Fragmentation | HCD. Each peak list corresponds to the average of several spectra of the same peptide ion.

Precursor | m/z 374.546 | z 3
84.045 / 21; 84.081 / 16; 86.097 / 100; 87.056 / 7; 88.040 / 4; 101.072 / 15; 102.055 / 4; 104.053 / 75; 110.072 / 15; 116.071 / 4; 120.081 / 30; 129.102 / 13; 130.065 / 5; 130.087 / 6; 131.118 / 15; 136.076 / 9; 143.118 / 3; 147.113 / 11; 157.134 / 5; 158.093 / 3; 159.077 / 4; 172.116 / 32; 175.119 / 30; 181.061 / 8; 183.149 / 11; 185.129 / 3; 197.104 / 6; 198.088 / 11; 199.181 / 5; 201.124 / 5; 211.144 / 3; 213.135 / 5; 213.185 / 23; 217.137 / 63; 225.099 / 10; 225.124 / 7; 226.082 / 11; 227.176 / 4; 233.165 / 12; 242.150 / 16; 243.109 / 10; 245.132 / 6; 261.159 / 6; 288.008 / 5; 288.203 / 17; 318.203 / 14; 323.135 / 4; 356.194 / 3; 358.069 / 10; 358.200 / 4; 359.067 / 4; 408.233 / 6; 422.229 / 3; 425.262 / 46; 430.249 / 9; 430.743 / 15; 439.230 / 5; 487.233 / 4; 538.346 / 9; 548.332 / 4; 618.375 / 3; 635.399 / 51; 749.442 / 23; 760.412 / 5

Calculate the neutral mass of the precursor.
Take the m/z, subtract 1.00728, multiply what remains by 3, and you get 1120.616 Da.

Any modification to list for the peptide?
Negative.

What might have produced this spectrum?
MLQNPIHLR, firm

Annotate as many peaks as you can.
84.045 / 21 immonium Q-NH3; 84.081 / 16 unknown; 86.097 / 100 immonium L/I; 87.056 / 7 immonium N; 88.040 / 4 unknown; 101.072 / 15 immonium Q; 102.055 / 4 unknown; 104.053 / 75 immonium M; 110.072 / 15 immonium H; 116.071 / 4 unknown; 120.081 / 30 unknown; 129.102 / 13 unknown; 130.065 / 5 unknown; 130.087 / 6 unknown; 131.118 / 15 unknown; 136.076 / 9 unknown; 143.118 / 3 unknown; 147.113 / 11 unknown; 157.134 / 5 unknown; 158.093 / 3 y1-NH3; 159.077 / 4 unknown; 172.116 / 32 unknown; 175.119 / 30 y1; 181.061 / 8 unknown; 183.149 / 11 int. PI-CO; 185.129 / 3 unknown; 197.104 / 6 unknown; 198.088 / 11 unknown; 199.181 / 5 unknown; 201.124 / 5 unknown; 211.144 / 3 int. PI; 213.135 / 5 y3++; 213.185 / 23 unknown; 217.137 / 63 a2; 225.099 / 10 unknown; 225.124 / 7 unknown; 226.082 / 11 unknown; 227.176 / 4 unknown; 233.165 / 12 unknown; 242.150 / 16 int. LQ; 243.109 / 10 int. QN; 245.132 / 6 b2; 261.159 / 6 unknown; 288.008 / 5 unknown; 288.203 / 17 y2; 318.203 / 14 y5++; 323.135 / 4 unknown; 356.194 / 3 int. LQN; 358.069 / 10 unknown; 358.200 / 4 unknown; 359.067 / 4 unknown; 408.233 / 6 y3-NH3; 422.229 / 3 unknown; 425.262 / 46 y3; 430.249 / 9 unknown; 430.743 / 15 y7-NH3++; 439.230 / 5 unknown; 487.233 / 4 b4; 538.346 / 9 y4; 548.332 / 4 unknown; 618.375 / 3 y5-NH3; 635.399 / 51 y5; 749.442 / 23 y6; 760.412 / 5 unknown

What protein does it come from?
Uncharacterized protein YjaG (yjaG, P32680), residues 1 to 9.

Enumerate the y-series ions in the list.
y1, y2, y3, y4, y5 and y6.